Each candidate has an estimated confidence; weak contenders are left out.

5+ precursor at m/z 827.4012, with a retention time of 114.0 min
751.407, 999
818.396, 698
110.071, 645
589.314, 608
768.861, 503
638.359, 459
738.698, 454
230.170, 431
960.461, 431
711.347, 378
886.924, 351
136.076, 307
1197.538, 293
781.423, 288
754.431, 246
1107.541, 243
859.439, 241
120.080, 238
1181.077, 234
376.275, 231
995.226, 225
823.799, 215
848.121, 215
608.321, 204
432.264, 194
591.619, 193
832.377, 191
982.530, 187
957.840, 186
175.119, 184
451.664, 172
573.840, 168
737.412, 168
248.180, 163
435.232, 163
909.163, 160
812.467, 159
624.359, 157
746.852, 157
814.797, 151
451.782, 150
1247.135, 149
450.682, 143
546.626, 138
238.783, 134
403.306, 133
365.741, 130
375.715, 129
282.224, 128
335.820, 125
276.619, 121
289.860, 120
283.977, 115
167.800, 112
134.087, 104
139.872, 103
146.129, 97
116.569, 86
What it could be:
* (+229.16)-WEK(+229.16)PFEPEHTTEEDFHVDEDTTVRVPMMSR (prob. 0.90)
Molecular formula: C176[13C]8H276N44[15N]2O58S2
Calculated monoisotopic mass: 4131.9712 Da
Mass error: -0.4 ppm
Share of listed intensity explained: 57%
Backbone bonds with an ion: 13 of 29
Protein match: Serpin domain-containing protein (SERPINA4, A0ABI7Y024)
Location: 285-314
Organism: Felis catus
Observed mass: 4131.970 Da
Order taken from the database: W1-K3, P4-F5, P7-E8, T11-D14, E19-D20, T21-S29
Ions assigned:
110.071 imm(H)
120.080 imm(F)
175.119 y1
230.170 tag ion
451.782 b3²⁺
573.840 b5²⁺
589.314 y10²⁺
591.619 y15³⁺
638.359 b6²⁺
711.347 y12²⁺
738.698 b14³⁺
751.407 b8²⁺
768.861 y13²⁺
818.396 y14²⁺
823.799 parent-H2O⁵⁺
832.377 y21³⁺
886.924 y15²⁺
960.461 y16²⁺
1107.541 b14²⁺
1181.077 b15²⁺
1197.538 y20²⁺

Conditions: The sample analysed here came from Felis catus. Conditions of this sample: material: kidney medulla. Proteins were proteolysed with trypsin. The peptides were measured on Orbitrap Fusion Lumos.